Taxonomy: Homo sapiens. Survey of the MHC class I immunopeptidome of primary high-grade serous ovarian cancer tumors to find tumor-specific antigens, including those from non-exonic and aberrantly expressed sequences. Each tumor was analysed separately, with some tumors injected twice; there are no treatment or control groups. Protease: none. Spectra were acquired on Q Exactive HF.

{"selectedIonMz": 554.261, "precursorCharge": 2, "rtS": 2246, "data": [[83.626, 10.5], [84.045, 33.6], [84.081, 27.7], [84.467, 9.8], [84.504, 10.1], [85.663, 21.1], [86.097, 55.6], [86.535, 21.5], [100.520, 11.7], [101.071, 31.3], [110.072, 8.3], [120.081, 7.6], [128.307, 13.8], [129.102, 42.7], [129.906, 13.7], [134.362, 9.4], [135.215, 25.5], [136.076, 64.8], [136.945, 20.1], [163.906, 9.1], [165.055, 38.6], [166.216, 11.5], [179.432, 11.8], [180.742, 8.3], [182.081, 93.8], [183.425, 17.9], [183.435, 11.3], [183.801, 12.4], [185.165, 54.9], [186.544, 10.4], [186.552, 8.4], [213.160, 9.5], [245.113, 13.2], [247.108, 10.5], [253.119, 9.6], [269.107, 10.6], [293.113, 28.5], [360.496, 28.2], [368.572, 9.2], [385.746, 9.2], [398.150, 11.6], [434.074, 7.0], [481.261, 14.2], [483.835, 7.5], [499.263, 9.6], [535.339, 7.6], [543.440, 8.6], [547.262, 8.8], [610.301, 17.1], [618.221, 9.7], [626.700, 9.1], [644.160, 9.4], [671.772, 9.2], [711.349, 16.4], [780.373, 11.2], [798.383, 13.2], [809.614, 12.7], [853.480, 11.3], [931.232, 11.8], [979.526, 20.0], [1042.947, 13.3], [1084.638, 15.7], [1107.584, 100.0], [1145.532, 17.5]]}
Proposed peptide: VIMHETSQY (0.99)
Explained intensity: 38%
Bond coverage: 6 of 8
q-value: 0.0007
Organism: Homo sapiens
Order taken from the database: V1-I2, M3-H4
Peaks accounted for: y1 +Y = 182.081, b2 +VI = 213.160, b4 +MH = 481.261, b5 +E = 610.301, b6 +T = 711.349, b7 +S = 798.383, y2-NH3 = 293.113, b7-H2O = 780.373, a2 = 185.165, int. MHE = 398.150, immonium E-H2O = 84.045, immonium L/I = 86.097, immonium Q = 101.071, immonium H = 110.072, immonium Y = 136.076